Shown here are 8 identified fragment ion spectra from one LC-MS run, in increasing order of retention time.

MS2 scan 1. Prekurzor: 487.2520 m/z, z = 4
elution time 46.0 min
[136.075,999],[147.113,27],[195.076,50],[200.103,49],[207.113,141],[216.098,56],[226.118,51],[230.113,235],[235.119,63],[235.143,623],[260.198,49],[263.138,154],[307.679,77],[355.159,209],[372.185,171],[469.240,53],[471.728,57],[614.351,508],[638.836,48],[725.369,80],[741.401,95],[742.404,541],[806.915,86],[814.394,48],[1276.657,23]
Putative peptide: VYAGAAHPHTAQQPQELK [0.90]
PTMs: none; Calculated monoisotopic mass: 1944.9806 Da; Mass error: -0.9 ppm; Cleavages seen: 7 of 17; Protein: Large ribosomal subunit protein uL13 (rplM, Q88N97); Residues: 124-141; Order taken from the database: V1-Y2, G4-H7, P8-Q12, P14-E16
Peaks accounted for: y1 +K = 147.113, y2 +L = 260.198, y5 +PQE = 614.351, y5^2+ = 307.679, y6 +Q = 742.404, y11 = 1276.657, y11^2+ = 638.836, y15^2+ = 806.915, b2 +VY = 263.138, a2 = 235.143, int. AQ = 200.103, int. QP = 226.118, int. HP = 235.119, int. PQE = 355.159, Y immonium = 136.075

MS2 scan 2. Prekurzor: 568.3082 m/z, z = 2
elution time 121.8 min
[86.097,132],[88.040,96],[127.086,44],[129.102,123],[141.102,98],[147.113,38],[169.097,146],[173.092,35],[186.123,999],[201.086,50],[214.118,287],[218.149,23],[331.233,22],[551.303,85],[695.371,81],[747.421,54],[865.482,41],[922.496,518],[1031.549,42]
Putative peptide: NVGGLSNYLAK [0.99]
PTMs: none; Calculated monoisotopic mass: 1134.6033 Da; Mass error: -1.3 ppm; Cleavages seen: 6 of 10; Protein: 1-deoxy-D-xylulose-5-phosphate synthase (dxs, Q88QG7); Residues: 195-205; Order taken from the database: N1-V2, G4-L5, S6-Y8
Peaks accounted for: y1 +K = 147.113, y2 +A = 218.149, y3 +L = 331.233, y6 +SNY = 695.371, y8 +GL = 865.482, y9 +G = 922.496, b2 +NV = 214.118, y1-H2O = 129.102, a2 = 186.123, L/I immonium = 86.097

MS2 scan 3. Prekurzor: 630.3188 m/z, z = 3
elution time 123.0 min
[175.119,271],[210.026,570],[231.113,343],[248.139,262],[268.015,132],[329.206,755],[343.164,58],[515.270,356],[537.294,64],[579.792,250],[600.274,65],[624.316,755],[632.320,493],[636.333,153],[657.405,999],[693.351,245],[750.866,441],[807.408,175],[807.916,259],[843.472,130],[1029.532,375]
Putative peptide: QFLDNLEGEADPEKKR [0.99]
PTMs: none; Calculated monoisotopic mass: 1887.9327 Da; Mass error: +1.0 ppm; Cleavages seen: 9 of 15; Protein: GMP synthase [glutamine-hydrolyzing] (guaA, Q88P21); Residues: 293-308; Order taken from the database: Q1-F2, G8-E9, A10-D11, P12-K15
Peaks accounted for: y1 +R = 175.119, y5 = 657.405, y5^2+ = 329.206, y7 +AD = 843.472, y9 +GE = 1029.532, y9^2+ = 515.270, y10^2+ +E = 579.792, y11^2+ +L = 636.333, y12^2+ +N = 693.351, y13^2+ +D = 750.866, y14^2+ +L = 807.408, b5-H2O = 600.274, a2 = 248.139, parent-H2O^3+ = 624.316, y14^2+ isotope = 807.916

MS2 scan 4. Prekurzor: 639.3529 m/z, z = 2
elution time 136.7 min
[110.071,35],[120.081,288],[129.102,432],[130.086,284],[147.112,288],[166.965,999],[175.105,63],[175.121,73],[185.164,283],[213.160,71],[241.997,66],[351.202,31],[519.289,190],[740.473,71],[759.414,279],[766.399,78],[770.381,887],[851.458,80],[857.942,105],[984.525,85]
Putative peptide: AGDRFVIPAGFK [0.90]
PTMs: none; Calculated monoisotopic mass: 1276.6928 Da; Mass error: -1.2 ppm; Cleavages seen: 4 of 11; Protein: (S)-ureidoglycine aminohydrolase cupin domain-containing protein (PP_5279, Q88CA2); Residues: 89-100; Order taken from the database: A1-I7, P8-A9
Peaks accounted for: y1 +K = 147.112, y3 +GF = 351.202, y5 +PA = 519.289, b7 = 759.414, b10 +PAG = 984.525, y1-H2O = 129.102, y1-NH3 = 130.086, F immonium = 120.081

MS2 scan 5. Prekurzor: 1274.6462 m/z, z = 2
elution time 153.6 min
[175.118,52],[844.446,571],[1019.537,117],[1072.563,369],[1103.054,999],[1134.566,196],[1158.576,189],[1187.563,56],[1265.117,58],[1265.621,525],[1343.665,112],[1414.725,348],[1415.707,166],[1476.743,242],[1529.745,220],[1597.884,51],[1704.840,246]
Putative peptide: SKQPSLSYKDAGVDIDAGEALVER [0.90]
PTMs: none; Calculated monoisotopic mass: 2547.2817 Da; Mass error: -1.5 ppm; Cleavages seen: 7 of 23; Protein: Phosphoribosylformylglycinamidine cyclo-ligase (purM, Q88MA9); Residues: 2-25; Order taken from the database: S1-Q3, P4-K9, G12-D14, I15-D16, A17-E23
Peaks accounted for: y1 +R = 175.118, y8 = 844.446, y10 +ID = 1072.563, y13 +GVD = 1343.665, y14 +A = 1414.725, y15 +D = 1529.745, y21^2+ = 1103.054, b9 = 1019.537, b10 +D = 1134.566, b14 = 1476.743, b16 +ID = 1704.840, y22-NH3^2+ = 1158.576, parent-H2O^2+ = 1265.621

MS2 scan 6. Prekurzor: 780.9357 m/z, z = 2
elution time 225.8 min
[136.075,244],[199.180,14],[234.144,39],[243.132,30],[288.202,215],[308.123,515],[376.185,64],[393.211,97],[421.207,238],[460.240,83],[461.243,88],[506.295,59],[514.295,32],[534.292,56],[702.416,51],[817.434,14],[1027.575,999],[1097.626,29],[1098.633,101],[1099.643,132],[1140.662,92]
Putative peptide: SGYLLPLDVSLDIR [0.90]
PTMs: none; Calculated monoisotopic mass: 1559.8559 Da; Mass error: +0.6 ppm; Cleavages seen: 6 of 13; Protein: ATP/GTP-binding protein of the AAA+ family (PP_1876, Q88LQ3); Residues: 46-59; Order taken from the database: S1-Y3, P6-L7, V9-D12, I13-R14
Peaks accounted for: y2 +IR = 288.202, y6 = 702.416, y7 +D = 817.434, y9 +PL = 1027.575, y9^2+ = 514.295, y10 +L = 1140.662, b3 +SGY = 308.123, b4 +L = 421.207, b5 +L = 534.292, a4 = 393.211, a5 = 506.295, Y immonium = 136.075

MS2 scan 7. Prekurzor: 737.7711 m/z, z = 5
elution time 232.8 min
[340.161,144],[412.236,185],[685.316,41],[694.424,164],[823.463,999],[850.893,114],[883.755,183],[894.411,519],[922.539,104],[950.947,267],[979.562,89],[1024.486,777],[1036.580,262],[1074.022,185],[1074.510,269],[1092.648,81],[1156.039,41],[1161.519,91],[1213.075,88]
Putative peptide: VIRVPEEVGGPGANYVFLSSMIHAHADDLFQGMK [0.90]
PTMs: none; Calculated monoisotopic mass: 3683.8229 Da; Mass error: -1.0 ppm; Cleavages seen: 12 of 33; Protein: Polyphosphate kinase (ppk, Q88CG4); Residues: 224-257; Order taken from the database: V1-E6, P11-Y15, V16-F17, S20-I22, H23-A24, A26-K34
Peaks accounted for: y9 = 1024.486, y10 +H = 1161.519, y12^2+ +HA = 685.316, y15^2+ +SMI = 850.893, y16^2+ +S = 894.411, y17^2+ +L = 950.947, y19^2+ +VF = 1074.022, y24^3+ = 883.755, b6 = 694.424, b7 +E = 823.463, b7^2+ = 412.236, b8 +V = 922.539, b9 +G = 979.562, b10 +G = 1036.580, int. PGAN = 340.161

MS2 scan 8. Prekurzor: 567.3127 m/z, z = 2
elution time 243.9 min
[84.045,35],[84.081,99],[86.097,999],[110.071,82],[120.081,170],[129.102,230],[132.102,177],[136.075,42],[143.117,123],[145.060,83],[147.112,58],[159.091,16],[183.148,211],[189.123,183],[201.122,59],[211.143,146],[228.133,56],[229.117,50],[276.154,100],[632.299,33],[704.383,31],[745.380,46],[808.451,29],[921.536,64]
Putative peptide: VQAAFDILSGL [0.99]
PTMs: none; Calculated monoisotopic mass: 1132.6128 Da; Mass error: -1.7 ppm; Cleavages seen: 6 of 10; Protein: Beta-lactamase (ampC, Q88IX3); Residues: 370-380; Order taken from the database: V1-Q2, A3-D6
Peaks accounted for: y1 +L = 132.102, y2 +G = 189.123, y3 +S = 276.154, b2 +VQ = 228.133, b6 = 632.299, b7 +I = 745.380, int. SG = 145.060, int. LS = 201.122, int. DI = 229.117, Q-NH3 immonium = 84.045, L/I immonium = 86.097, F immonium = 120.081

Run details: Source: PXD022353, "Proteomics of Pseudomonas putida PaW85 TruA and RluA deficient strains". Organism: Pseudomonas putida KT2440. Digestion: trypsin. Recorded on LTQ Orbitrap XL.